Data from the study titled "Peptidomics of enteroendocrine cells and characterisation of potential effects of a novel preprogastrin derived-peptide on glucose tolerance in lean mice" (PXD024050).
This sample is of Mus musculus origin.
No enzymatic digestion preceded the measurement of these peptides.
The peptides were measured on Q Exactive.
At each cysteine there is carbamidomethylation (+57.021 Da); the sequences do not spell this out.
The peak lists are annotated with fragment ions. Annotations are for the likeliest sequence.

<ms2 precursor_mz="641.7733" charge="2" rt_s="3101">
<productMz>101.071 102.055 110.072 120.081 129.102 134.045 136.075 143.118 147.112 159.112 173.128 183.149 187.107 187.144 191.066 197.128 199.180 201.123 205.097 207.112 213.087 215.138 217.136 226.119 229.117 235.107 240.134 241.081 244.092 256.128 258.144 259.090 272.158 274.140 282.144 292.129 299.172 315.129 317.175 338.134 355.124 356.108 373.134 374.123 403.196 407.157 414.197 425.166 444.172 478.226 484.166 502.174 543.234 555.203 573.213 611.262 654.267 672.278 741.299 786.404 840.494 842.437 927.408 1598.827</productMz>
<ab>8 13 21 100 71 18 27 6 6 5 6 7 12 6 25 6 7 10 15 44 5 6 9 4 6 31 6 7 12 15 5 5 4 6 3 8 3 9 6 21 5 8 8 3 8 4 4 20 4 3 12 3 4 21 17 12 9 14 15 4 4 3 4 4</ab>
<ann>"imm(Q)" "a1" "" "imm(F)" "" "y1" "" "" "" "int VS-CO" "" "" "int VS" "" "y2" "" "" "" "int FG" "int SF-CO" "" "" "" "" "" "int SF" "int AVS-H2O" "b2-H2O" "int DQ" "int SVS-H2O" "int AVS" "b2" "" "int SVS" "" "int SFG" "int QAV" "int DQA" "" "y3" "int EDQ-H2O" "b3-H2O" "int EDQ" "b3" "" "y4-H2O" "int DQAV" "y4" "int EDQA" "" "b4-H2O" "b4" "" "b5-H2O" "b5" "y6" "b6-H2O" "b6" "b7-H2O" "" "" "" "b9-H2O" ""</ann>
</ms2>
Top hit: EEDQAVSVSFGD
Conf.: 99%
Calculated mass: 1281.5361 Da
Matched intensity: 68%
Neutral mass: 1281.532 Da